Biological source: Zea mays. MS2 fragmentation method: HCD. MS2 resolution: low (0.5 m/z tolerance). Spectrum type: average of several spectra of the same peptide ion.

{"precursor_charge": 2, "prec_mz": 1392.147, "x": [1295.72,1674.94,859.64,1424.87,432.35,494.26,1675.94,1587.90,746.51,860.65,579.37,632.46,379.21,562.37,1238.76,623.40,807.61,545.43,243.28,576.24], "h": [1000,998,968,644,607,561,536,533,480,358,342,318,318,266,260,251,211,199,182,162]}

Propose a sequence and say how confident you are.
AFC[Carbamidomethyl]DLEPIYSYEGTYDINSLVTGR
Estimated confidence: almost certain

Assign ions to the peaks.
{"432.35": "y4", "545.43": "y5", "632.46": "y6", "746.51": "y7", "859.64": "y8", "1238.76": "y11", "1295.72": "y12", "1424.87": "y13", "1587.90": "y14", "1674.94": "y15", "379.21": "b3", "494.26": "b4", "579.37": "a5", "860.65": "y8 13C", "1675.94": "y15 13C"}

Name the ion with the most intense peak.
m/z 1295.72 corresponds to y12, i.e. the last 12 residues (GTYDINSLVTGR), charge 1+.

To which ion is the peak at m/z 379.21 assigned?
The ion at m/z 379.21 is b3, corresponding to the first 3 residues (AFC), charge 1+.